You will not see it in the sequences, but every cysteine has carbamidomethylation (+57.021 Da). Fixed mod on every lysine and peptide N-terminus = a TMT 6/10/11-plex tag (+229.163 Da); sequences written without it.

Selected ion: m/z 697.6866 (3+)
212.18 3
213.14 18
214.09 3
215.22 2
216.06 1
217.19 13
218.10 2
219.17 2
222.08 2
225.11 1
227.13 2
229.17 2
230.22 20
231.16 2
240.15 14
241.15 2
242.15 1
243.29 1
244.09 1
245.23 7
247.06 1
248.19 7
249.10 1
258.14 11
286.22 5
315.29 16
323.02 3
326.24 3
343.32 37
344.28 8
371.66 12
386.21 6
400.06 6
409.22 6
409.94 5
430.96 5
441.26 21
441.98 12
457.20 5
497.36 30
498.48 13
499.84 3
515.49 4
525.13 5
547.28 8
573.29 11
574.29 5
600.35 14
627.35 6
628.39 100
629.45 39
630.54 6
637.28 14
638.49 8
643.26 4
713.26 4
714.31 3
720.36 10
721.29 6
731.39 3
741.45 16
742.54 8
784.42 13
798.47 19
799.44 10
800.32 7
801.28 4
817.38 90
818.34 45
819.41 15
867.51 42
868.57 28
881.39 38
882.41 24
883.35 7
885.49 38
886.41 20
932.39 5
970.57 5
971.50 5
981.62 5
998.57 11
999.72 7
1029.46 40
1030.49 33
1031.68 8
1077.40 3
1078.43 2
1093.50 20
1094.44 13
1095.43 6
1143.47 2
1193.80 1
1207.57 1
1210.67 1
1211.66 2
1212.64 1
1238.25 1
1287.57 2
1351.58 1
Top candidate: LPGMIGSLPDPFGEEM(+15.99)R (0.99)
Formula: C89[13C]4H148N21[15N]O28S2; Calculated monoisotopic mass: 2090.0379 Da; Error: +0.0 ppm; Bonds covered: 9 of 16; Source protein: Acid ceramidase (Asah1, Q9WV54); Protein's organism: Mus musculus
Assignments:
m/z 315.29: a1
m/z 343.32: b1
m/z 441.26: y7++
m/z 497.36: b3
m/z 498.48: b3 isotope
m/z 499.84: b8++
m/z 547.28: y9++
m/z 600.35: a4
m/z 628.39: b4
m/z 629.45: b4 isotope
m/z 637.28: y5
m/z 741.45: b5
m/z 742.54: b5 isotope
m/z 784.42: y6
m/z 798.47: b6
m/z 799.44: b6 isotope
m/z 817.38: y15-H2O++
m/z 867.51: b7-H2O
m/z 868.57: b7-H2O isotope
m/z 881.39: y7
m/z 882.41: y7 isotope
m/z 885.49: b7 or b15++
m/z 998.57: b8
m/z 999.72: b8 isotope
m/z 1093.50: y9
m/z 1094.44: y9 isotope
m/z 1210.67: b10

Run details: The sample under study is from Mus musculus. Protein cleavage by trypsin. Measured on Orbitrap Eclipse. Low-resolution MS/MS; allow 0.5 m/z on fragment masses.